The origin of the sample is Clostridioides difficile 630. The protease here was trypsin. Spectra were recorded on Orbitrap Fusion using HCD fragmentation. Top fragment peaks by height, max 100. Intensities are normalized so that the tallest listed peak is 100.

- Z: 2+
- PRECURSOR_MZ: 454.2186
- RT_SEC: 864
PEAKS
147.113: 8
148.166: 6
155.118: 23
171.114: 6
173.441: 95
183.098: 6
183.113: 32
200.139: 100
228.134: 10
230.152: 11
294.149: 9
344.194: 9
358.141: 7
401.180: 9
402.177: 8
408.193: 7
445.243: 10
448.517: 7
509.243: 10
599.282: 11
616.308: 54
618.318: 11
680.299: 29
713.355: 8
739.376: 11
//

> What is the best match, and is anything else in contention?
NLGNTNM(+15.99)K, probability 0.99

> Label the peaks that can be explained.
200.139 -> a2, 616.308 -> y6-CH4SO, 680.299 -> y6, 230.152 -> y2-CH4SO, 228.134 -> b2, 509.243 -> y4, 445.243 -> y4-CH4SO, 294.149 -> y2, 344.194 -> y3-CH4SO, 147.113 -> y1, 408.193 -> y3

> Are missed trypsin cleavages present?
Zero.